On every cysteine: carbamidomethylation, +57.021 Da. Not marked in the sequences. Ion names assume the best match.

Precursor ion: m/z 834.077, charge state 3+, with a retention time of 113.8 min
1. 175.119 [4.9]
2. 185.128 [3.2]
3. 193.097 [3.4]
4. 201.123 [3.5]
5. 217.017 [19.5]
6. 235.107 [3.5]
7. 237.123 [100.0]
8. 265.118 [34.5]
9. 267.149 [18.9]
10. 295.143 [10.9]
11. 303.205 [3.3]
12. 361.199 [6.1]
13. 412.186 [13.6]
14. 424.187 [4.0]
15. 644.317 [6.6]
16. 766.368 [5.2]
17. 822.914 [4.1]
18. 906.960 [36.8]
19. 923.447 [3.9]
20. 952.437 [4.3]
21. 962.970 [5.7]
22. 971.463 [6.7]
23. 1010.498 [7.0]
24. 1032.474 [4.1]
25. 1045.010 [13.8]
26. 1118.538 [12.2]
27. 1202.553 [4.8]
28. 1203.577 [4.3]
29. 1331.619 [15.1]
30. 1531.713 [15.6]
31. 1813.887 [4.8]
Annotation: y3 = 303.205, y9 = 923.447, y10 = 1010.498, y13 = 1331.619, y15 = 1531.713, y15 2+ = 766.368, y16 2+ = 822.914, y18 2+ = 906.960, y19 2+ = 971.463, y20 2+ = 1045.010, y21 2+ = 1118.538, b2 = 265.118, b3 = 412.186, y19-NH3 2+ = 962.970, a2 = 237.123, int. AL = 185.128, int. LS = 201.123, int. FF-CO = 267.149, int. FF = 295.143, int. FFE = 424.187
Ranked matches:
- TYFFEPALSIEGLSSGYQGQGVK + a sodium ion in place of a proton (+21.982 Da) (site open) [40%]
Measured neutral mass: 2499.209 Da

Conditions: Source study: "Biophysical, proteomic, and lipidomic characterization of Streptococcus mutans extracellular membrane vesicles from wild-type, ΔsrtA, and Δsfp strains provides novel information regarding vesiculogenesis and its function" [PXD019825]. Sampled organism(s): Streptococcus mutans serotype C. The protease here was trypsin. Spectra were acquired on Q Exactive HF.